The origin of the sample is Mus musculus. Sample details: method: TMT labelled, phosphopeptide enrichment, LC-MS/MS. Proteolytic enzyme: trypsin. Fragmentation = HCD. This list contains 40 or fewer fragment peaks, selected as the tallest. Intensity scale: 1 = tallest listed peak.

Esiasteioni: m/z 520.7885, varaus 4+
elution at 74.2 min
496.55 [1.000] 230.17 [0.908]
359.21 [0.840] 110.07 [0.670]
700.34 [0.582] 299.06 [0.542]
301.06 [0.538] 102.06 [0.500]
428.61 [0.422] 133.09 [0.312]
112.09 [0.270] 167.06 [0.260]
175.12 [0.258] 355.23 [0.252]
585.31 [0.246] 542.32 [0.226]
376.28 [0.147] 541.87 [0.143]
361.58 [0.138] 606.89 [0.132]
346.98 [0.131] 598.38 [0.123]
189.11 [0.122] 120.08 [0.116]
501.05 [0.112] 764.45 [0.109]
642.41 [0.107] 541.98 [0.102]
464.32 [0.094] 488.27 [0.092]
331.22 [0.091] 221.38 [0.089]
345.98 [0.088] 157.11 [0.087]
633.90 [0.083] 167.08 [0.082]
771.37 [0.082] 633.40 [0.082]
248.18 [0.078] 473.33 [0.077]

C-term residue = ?
Arginine [R].

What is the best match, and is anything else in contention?
#1 [TMT6plex]-EPEDAELVRLS[Phospho]K[TMT6plex]R	very high, 99%

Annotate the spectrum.
102.06 Imm-E, 112.09 Imm-R-17, 157.11 y1-18, 175.12 y1, 230.17 cleaved tag, 331.22 a1, 359.21 b1, 541.87 y7-98^2, 585.31 b3, 700.34 b4, 771.37 b5

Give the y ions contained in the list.
y1.

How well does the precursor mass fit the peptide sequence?
The calculated m/z comes out at 520.7856, for an error of +5.7 ppm.